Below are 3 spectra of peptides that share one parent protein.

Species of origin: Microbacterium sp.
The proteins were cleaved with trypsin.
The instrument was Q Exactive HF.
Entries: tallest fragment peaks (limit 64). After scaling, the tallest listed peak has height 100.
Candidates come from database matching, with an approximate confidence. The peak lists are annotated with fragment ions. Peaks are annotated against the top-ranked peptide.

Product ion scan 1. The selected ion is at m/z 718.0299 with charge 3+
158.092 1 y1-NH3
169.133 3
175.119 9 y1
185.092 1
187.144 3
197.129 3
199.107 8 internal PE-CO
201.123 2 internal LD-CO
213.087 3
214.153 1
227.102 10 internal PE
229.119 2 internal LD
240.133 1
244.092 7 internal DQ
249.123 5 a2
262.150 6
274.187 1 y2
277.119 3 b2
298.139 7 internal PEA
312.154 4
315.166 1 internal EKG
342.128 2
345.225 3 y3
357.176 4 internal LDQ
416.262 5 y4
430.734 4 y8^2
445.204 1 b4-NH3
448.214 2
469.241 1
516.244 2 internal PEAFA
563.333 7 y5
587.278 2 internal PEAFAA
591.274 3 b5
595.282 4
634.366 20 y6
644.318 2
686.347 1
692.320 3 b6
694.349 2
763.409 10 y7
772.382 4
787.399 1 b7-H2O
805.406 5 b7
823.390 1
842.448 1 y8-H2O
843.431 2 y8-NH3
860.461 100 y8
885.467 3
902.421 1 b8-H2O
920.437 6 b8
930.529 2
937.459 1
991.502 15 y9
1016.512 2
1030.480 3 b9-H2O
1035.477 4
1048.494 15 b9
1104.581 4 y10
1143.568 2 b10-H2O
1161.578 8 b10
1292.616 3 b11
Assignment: FEKGETLDQLMPEAFAAVR - 0.99

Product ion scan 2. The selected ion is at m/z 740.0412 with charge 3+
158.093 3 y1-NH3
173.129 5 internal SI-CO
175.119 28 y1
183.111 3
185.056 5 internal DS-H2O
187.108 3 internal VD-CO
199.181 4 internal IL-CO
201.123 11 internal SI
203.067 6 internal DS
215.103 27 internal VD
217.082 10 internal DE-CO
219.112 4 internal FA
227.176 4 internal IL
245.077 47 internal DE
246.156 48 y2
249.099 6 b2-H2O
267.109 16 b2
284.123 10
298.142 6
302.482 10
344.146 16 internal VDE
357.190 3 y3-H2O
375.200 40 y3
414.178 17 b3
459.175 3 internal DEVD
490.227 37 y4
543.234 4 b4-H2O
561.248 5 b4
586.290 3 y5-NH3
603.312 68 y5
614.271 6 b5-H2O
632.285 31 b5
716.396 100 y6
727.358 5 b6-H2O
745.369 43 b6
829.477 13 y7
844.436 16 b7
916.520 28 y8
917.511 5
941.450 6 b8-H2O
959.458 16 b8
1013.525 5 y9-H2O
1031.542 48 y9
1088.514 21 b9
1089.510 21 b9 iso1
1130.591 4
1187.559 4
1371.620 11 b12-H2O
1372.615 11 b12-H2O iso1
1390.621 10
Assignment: EHFFAIVDEVDSILIDEAR - 0.99

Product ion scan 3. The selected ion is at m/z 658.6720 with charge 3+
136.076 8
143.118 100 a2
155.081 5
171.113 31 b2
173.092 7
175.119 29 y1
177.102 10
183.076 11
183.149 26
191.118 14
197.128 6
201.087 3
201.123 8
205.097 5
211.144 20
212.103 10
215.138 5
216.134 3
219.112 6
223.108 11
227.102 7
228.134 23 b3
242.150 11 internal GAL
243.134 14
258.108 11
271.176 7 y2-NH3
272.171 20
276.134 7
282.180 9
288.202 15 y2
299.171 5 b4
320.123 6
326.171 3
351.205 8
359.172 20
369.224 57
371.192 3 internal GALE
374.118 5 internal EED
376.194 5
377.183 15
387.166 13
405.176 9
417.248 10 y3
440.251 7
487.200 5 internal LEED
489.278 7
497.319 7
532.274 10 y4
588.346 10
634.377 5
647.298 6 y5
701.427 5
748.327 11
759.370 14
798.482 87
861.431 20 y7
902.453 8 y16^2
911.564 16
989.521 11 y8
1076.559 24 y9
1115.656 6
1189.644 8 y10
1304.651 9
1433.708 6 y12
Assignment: AVGALEEDISKLTDDELR - 0.99
Likely also present: EAGFLPIVLSNR [z=2] - b2 at 201.087, b3 at 258.108, y3 at 376.194, b4 at 405.176, y4 at 489.278, y5 at 588.346, y6 at 701.427, y7 at 798.482, y8 at 911.564, y10 at 1115.656

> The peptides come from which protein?
Protein translocase subunit SecA (secA, A0AAJ5V9M0, Microbacterium maritypicum).

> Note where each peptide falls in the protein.
AVGALEEDISKLTDDELR (26-43), FEKGETLDQLMPEAFAAVR (53-71), EHFFAIVDEVDSILIDEAR (201-219).

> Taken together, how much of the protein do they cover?
The protein has 933 residues and they cover 56 of them (6%).